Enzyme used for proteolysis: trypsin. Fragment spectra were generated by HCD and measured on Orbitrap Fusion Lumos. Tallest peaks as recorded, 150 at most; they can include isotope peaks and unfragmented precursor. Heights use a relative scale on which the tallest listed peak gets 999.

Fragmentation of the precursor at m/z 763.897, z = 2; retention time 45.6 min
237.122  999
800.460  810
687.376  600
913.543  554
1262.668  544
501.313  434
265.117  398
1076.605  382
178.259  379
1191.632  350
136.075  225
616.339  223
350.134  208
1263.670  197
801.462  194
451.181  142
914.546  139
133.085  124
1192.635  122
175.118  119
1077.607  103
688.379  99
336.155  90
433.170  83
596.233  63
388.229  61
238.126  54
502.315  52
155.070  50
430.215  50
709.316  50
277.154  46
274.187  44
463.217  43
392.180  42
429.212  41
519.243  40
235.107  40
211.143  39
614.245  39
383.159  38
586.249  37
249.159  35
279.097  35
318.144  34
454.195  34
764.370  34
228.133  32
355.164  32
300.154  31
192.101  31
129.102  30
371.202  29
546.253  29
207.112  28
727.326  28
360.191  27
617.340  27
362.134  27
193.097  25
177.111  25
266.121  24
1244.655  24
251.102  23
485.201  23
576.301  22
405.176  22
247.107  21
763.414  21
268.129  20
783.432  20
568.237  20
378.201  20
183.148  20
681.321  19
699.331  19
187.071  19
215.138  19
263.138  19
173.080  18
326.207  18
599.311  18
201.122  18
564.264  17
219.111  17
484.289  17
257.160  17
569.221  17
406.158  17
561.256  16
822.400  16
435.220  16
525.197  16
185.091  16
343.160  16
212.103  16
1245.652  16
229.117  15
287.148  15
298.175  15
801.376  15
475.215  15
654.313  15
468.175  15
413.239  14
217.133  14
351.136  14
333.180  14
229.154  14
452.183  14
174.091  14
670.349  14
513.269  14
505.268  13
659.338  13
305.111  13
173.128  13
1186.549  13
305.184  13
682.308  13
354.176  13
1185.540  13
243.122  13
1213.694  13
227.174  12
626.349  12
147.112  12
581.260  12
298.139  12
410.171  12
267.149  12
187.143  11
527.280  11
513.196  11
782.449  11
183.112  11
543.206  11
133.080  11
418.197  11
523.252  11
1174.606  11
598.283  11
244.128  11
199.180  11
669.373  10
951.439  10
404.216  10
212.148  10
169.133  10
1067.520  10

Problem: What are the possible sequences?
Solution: TYADYLLADLNVR
Confidence: high

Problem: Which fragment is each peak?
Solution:
Imm-Y 136.08
y1 175.12
internal AD 187.07
internal LL-CO 199.18
internal DL-CO 201.12
internal YA-CO 207.11
internal LL 227.17
internal LN 228.13
internal DL 229.12
internal YA 235.11
a2 237.12
a2 isotope 238.13
b2-H2O 247.11
internal YL-CO 249.16
internal DY-CO 251.10
y2-NH3 257.16
b2 265.12
b2 isotope 266.12
y2 274.19
internal YL 277.15
internal DY 279.10
internal LAD 300.15
b3-H2O 318.14
b3 336.16
internal DLN 343.16
internal YAD 350.13
internal YAD isotope 351.14
y3-NH3 371.20
y3 388.23
internal DYL 392.18
internal LLAD 413.24
b4-H2O 433.17
b4 451.18
b4 isotope 452.18
internal ADYL 463.22
y4-NH3 484.29
y4 501.31
y4 isotope 502.32
internal YADY 513.20
a5 586.25
b5-H2O 596.23
y5-NH3 599.31
b5 614.25
y5 616.34
y5 isotope 617.34
y6-NH3 670.35
y6 687.38
y6 isotope 688.38
a6 699.33
b6-H2O 709.32
b6 727.33
y7-H2O 782.45
y7-NH3 783.43
y7 800.46
y7 isotope 801.46
b7-H2O 822.40
y8 913.54
y8 isotope 914.55
y9 1076.61
y9 isotope 1077.61
y10-NH3 1174.61
y10 1191.63
y10 isotope 1192.64
y11-H2O 1244.66
y11-H2O isotope 1245.65
y11 1262.67
y11 isotope 1263.67

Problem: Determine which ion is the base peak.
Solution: m/z 237.122 is labelled a2, which refers to the first 2 residues (TY), charge 1+, minus CO.

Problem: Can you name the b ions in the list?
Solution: b2, b3, b4, b5 and b6.